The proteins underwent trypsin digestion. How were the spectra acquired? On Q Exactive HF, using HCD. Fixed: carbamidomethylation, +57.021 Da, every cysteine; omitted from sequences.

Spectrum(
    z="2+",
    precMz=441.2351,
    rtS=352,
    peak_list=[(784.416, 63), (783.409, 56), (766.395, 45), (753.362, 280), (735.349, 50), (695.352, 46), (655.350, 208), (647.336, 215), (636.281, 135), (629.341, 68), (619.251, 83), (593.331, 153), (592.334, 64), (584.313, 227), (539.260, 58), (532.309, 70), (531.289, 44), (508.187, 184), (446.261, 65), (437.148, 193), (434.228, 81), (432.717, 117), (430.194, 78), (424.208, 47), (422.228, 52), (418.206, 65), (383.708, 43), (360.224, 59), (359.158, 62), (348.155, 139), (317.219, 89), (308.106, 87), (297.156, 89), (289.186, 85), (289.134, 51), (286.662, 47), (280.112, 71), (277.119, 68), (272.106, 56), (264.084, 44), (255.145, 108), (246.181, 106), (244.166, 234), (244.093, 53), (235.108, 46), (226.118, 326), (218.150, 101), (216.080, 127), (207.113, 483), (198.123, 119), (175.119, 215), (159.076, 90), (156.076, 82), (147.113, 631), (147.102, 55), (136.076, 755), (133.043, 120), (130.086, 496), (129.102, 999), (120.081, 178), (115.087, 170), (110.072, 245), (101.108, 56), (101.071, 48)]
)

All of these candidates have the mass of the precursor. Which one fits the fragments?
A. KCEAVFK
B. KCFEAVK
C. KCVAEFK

B
Looking at matched b and y ions, we get 5 for A, 9 for B and 5 for C.

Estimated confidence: 0.90
Fragment matches: 147.113 (y1), 246.181 (y2), 317.219 (y3), 446.261 (y4), 593.331 (y5), 753.362 (y6), 289.134 (b2), 636.281 (b5), 735.349 (b6), 129.102 (y1-H2O), 130.086 (y1-NH3), 272.106 (b2-NH3), 619.251 (b5-NH3), 101.108 (a1), 432.717 (p-NH3^2), 348.155 (FEA internal), 437.148 (CFE internal), 508.187 (CFEA internal), 120.081 (F immonium), 133.043 (C(cam) immonium)